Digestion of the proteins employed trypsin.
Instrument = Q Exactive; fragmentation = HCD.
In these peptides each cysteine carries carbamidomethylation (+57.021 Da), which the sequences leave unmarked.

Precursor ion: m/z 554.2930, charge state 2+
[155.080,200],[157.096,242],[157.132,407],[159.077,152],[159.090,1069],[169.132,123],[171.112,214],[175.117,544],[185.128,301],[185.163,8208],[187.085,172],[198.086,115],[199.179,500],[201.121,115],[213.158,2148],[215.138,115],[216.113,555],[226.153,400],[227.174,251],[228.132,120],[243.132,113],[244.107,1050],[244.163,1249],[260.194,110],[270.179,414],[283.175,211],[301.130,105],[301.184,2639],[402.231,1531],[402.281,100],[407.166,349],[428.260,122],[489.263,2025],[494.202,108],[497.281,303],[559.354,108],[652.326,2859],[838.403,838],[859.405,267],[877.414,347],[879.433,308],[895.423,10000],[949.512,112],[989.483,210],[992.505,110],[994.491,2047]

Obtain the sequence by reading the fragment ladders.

The precursor is at m/z 554.2930, its charge is 2+, and its neutral mass is 1106.571 Da.

From a start of water plus a proton (19.018), the y ions read from the C-terminal end:
y2 244.163: +225.145 = possibly K + P (order not shown)
y3 301.184: +57.021 = G
y4 402.231: +101.047 = T
y5 489.263: +87.032 = S
y6 652.326: +163.063 = Y
y7 838.403: +186.077 = W
y8 895.423: +57.020 = G
y9 994.491: +99.068 = V
The last y ion falls 113.09 short of MH+, which corresponds to L/I

The b series is read from the N-terminus and starts from a proton (1.007):
b2 213.158: +212.151 = possibly L/I + V (order not shown)
b3 270.179: +57.021 = G

Combined: LVGWYSTG{225.145}. These steps give only the mass of each gap. I and L are not distinguished.

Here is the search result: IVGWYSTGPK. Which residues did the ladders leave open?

- PK: calculated 225.148, observed 225.145
Its calculated mass is 1106.576 Da, and the precursor gives 1106.571.

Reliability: near certain
Ion assignments:
- 155.080: GP internal
- 157.096: VG internal
- 159.077: TG internal
- 159.090: Imm-W
- 185.163: a2
- 213.158: b2
- 216.113: GW-CO internal
- 226.153: y2-H2O
- 244.107: GW internal
- 244.163: y2
- 270.179: b3
- 283.175: y3-H2O
- 301.184: y3
- 402.231: y4
- 407.166: GWY internal
- 489.263: y5
- 494.202: GWYS internal
- 652.326: y6
- 838.403: y7
- 877.414: y8-H2O
- 895.423: y8
- 994.491: y9